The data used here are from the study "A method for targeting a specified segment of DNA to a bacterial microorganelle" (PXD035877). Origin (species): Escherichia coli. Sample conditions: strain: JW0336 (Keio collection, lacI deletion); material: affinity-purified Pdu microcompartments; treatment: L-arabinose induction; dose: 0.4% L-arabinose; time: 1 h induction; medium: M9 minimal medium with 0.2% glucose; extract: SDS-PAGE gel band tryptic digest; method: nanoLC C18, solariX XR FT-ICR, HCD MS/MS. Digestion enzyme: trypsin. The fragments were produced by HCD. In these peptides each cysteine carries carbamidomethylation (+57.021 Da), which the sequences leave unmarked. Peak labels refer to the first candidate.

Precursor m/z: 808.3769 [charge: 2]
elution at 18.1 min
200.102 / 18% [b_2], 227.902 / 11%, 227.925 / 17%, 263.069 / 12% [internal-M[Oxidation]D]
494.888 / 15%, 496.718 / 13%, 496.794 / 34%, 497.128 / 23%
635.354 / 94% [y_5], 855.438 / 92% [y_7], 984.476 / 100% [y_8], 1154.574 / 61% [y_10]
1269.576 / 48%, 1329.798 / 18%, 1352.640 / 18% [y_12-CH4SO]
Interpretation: AQM[Oxidation]DGLEGYPVYTR [highly likely]
Modified residues: oxidation on M3; Formula: C70H106N18O24S; Monoisotopic mass: 1614.7348 Da; Mass error: +2.7 ppm; Matched intensity: 69%; Backbone bonds with an ion: 5 of 13; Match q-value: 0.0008; Species: Escherichia coli; Residues whose order the peaks leave open: A1-Q2, M3-D4, G5-L6, G8-Y9, P10-R14